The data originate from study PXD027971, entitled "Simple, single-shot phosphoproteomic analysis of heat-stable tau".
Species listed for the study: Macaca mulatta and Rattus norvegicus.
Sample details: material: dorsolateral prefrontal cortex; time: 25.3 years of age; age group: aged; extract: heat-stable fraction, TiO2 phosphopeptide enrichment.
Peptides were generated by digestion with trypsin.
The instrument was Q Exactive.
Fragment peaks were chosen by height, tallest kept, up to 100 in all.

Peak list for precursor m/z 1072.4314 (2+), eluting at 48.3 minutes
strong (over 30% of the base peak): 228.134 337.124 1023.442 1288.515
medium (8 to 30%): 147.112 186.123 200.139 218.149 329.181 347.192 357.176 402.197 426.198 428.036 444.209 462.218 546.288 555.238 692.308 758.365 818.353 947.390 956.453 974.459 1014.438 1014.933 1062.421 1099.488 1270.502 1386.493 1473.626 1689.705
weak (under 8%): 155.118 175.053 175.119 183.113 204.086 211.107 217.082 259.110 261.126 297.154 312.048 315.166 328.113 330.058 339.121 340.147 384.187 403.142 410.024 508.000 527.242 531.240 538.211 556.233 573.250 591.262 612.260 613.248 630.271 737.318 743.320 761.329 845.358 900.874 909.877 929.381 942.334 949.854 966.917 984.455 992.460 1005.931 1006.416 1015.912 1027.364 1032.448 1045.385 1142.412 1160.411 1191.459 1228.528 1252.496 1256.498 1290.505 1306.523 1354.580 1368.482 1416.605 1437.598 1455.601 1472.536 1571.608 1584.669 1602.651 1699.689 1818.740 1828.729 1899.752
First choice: NLESEGKPEDEGS(+79.97)TEDEAK
Chance of being right: 0.98
Mods: phosphorylation on S13
Calculated monoisotopic mass: 2142.8478 Da
Error: +0.2 ppm
Explained intensity: 69%
Source protein: Transcription elongation factor A like 5 (TCEAL5, F6XD25)
Location: 17-35
Taxon: Macaca mulatta
Observed mass: 2142.848 Da
Order not shown by the fragments: N1-L2, P8-E9, G12-S13
Marked peaks: 147.112 y1; 218.149 y2; 347.192 y3; 462.218 y4; 591.262 y5; 692.308 y6; 1386.493 y12; 1571.608 y14; 228.134 b2; 357.176 b3; 444.209 b4; 573.250 b5; 630.271 b6; 758.365 b7; 984.455 b9; 1099.488 b10; 1228.528 b11; 761.329 y7-H3PO4; 818.353 y8-H3PO4; 947.390 y9-H3PO4; 1027.364 y9-H2O; 1062.421 y10-H3PO4; 1191.459 y11-H3PO4; 1288.515 y12-H3PO4; 1368.482 y12-H2O; 1416.605 y13-H3PO4; 1473.626 y14-H3PO4; 737.318 y14-H3PO4++; 1689.705 y16-H3PO4; 845.358 y16-H3PO4++; 1818.740 y17-H3PO4; 909.877 y17-H3PO4++; 949.854 y17-H2O++; 211.107 b2-NH3; 340.147 b3-NH3; 426.198 b4-H2O; 555.238 b5-H2O; 612.260 b6-H2O; 613.248 b6-NH3; 1354.580 b13-H3PO4; 1584.669 b15-H3PO4; 1699.689 b16-H3PO4; 1828.729 b17-H3PO4; 1899.752 b18-H3PO4; 200.139 a2; 329.181 a3; 1023.442 parent-H3PO4++; 186.123 int(GK); 217.082 int(ES); 297.154 int(EGK-H2O); 315.166 int(EGK); 402.197 int(SEGK); 403.142 int(ESEG)